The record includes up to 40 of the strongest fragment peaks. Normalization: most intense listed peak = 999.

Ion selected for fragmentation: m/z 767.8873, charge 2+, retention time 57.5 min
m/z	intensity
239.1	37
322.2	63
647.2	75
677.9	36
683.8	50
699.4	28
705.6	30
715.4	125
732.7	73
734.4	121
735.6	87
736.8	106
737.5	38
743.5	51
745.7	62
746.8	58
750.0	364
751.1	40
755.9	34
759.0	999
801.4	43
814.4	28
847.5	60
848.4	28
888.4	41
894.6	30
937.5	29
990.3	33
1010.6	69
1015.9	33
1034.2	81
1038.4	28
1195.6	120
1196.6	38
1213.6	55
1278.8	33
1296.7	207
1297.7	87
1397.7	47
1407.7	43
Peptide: HTTGQYLSPVEFR
Confidence: near certain, 99%
Formula: C69H103N19O21
Cleavages seen: 8 of 12
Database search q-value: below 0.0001
Residues the ladder does not order: G4-Q5, P9-E11, F12-R13
Peaks accounted for:
mz,ion
239.1,b2
647.2,y5
699.4,y12^2
734.4,y6
759.0,p-H2O^2
801.4,b7
847.5,y7
848.4,y7 isotope
888.4,b8
1010.6,y8
1195.6,y10
1213.6,b11
1278.8,y11-H2O
1296.7,y11
1297.7,y11 isotope
1397.7,y12

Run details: Taxon: Staphylococcus aureus subsp. aureus str. Newman. Sample conditions: strain: Newman; material: cells; medium: chemically defined medium without methionine; treatment: methionine addition after methionine deprivation; dose: 10 mM methionine; time: 60 min after methionine addition; method: Orbitrap Elite, label-free. The proteins underwent trypsin digestion. Fragmentation type: CID. Expect fragment mass errors of up to 0.5 m/z.